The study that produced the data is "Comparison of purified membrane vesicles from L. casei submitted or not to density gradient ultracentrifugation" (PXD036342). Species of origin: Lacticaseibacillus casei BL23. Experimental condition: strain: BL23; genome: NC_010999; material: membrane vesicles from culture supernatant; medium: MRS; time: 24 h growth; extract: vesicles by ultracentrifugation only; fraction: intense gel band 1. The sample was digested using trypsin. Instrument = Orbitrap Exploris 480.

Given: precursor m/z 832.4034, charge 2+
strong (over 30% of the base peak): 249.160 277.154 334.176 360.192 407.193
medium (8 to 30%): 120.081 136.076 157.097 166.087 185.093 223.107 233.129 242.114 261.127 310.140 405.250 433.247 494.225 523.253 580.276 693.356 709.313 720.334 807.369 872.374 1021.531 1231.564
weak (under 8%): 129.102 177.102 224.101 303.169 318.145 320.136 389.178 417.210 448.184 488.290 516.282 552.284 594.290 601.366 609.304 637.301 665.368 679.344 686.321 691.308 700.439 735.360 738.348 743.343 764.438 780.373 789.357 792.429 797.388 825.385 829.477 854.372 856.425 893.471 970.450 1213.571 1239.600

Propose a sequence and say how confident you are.
YLGVPYVYGGTSPSGF (high)

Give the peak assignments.
y1	166.087
y2	223.107
y3	310.140
y4	407.193
y5	494.225
y8	709.313
y9	872.374
y12	1231.564
b2	277.154
b3	334.176
b4	433.247
b6	693.356
b7	792.429
y4-H2O	389.178
y8-H2O	691.308
y9-H2O	854.372
b12-H2O	1239.600
a2	249.160
a4	405.250
a6	665.368
a7	764.438
GV-CO internal	129.102
GV internal	157.097
SP internal	185.093
PSG-H2O internal	224.101
PSG internal	242.114
VPY internal	360.192
GVPY internal	417.210
PYVY internal	523.253
PYVYG internal	580.276
PYVYGG internal	637.301
F immonium	120.081
Y immonium	136.076

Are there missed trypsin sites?
Missed sites: 0.

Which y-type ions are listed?
y1, y2, y3, y4, y5, y8, y9 and y12.

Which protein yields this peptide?
NlpC/P60 family protein (BGL52_09555, A0AAN1EZG2), residues 292 to 307.

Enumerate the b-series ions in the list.
b2, b3, b4, b6 and b7.